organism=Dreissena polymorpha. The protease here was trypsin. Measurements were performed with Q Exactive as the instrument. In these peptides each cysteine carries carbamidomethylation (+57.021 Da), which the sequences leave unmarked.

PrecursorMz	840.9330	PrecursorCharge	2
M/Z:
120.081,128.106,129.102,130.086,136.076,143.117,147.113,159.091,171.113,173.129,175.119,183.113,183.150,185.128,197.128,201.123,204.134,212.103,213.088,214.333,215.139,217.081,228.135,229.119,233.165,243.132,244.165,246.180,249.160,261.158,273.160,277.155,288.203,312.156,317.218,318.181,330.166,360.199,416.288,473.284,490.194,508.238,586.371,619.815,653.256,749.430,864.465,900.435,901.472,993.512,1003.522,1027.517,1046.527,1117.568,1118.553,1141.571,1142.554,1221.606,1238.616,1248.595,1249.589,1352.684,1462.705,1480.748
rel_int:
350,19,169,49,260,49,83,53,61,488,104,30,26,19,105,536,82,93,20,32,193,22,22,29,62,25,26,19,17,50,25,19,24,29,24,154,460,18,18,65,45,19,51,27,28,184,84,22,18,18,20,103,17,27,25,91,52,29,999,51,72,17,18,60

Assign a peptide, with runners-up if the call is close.
TVEIPNYDYILNAR - near certain, 99%

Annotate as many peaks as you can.
imm. Y 136.08 | a2 173.13 | y1 175.12 | b2-H2O 183.11 | b2 201.12 | int(PN) 212.10 | int(EI-CO) 215.14 | int(LN) 228.14 | int(VE) 229.12 | int(EI) 243.13 | int(YI-CO) 249.16 | int(YI) 277.16 | b3-H2O 312.16 | b3 330.17 | y3 360.20 | y4 473.28 | int(PNYD) 490.19 | y5 586.37 | y10^2 619.82 | int(PNYDY) 653.26 | y6 749.43 | y7 864.47 | y8 1027.52 | y9 1141.57 | y10-NH3 1221.61 | y10 1238.62 | y12 1480.75

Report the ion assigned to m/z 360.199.
Peak at m/z 360.199, assigned y3: the last 3 residues (NAR), charge 1+.